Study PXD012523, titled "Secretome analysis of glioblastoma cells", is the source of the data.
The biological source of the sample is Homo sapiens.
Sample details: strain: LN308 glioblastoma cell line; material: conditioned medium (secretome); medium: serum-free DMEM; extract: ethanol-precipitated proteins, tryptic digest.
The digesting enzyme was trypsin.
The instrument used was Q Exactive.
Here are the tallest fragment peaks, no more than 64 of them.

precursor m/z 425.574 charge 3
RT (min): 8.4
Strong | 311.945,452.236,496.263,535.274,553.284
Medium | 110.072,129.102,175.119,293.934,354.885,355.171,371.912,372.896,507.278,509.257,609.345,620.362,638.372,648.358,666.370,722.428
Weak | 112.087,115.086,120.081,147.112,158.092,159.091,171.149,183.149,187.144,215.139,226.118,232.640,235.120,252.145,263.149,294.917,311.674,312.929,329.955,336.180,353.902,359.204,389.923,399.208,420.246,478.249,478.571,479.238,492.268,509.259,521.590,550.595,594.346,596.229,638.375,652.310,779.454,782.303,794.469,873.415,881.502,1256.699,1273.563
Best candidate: RASHTLLPSHR, probability 99%
Molecular formula: C54H91N21O15
Monoisotopic mass: 1273.7004 Da
Intensity explained: 53%
What each peak is:
110.072  immonium H
112.087  immonium R-NH3
158.092  b3++
175.119  y1
187.144  int TL-CO
215.139  int TL
399.208  y3
452.236  b4
478.249  y4-H2O
479.238  y4-NH3
496.263  y4
535.274  b5-H2O
553.284  b5
609.345  y5
638.372  a6
648.358  b6-H2O
666.370  b6
722.428  y6
779.454  b7